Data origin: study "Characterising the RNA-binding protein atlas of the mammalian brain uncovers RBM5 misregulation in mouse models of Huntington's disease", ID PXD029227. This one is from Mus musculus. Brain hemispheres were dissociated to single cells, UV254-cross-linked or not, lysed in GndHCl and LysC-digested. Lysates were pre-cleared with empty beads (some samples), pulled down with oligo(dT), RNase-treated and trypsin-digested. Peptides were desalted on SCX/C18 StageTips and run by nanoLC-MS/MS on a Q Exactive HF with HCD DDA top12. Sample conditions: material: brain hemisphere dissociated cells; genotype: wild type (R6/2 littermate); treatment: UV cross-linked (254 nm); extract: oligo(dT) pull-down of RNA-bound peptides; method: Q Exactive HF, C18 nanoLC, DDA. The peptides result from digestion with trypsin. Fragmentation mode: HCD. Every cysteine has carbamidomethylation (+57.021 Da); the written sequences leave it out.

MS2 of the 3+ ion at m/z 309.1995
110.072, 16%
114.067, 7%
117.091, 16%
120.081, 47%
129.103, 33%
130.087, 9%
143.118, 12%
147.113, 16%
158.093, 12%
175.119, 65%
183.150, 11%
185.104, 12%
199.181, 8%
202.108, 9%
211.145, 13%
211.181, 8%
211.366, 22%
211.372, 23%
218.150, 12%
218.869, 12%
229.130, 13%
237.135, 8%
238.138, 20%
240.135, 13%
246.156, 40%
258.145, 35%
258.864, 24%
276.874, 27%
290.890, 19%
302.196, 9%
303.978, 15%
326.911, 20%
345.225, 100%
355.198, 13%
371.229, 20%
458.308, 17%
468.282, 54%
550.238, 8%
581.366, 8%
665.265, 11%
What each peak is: y1 +R 175.119 | y2 +A 246.156 | y3 +V 345.225 | y4 +I 458.308 | b2 +KE 258.145 | b3 +P 355.198 | b4 +L 468.282 | b5 +I 581.366 | y1-17 158.093 | y2-17 229.130 | b2-18 240.135 | int. PL-28 183.150 | int. PL 211.145
Candidate sequences:
1. KEPLIVAR (0.99)
Modified residues: none; Calculated mass: 924.5757 Da; Explained intensity: 47%; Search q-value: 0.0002; Measured neutral mass: 924.577 Da; Residues whose order the peaks leave open: K1-E2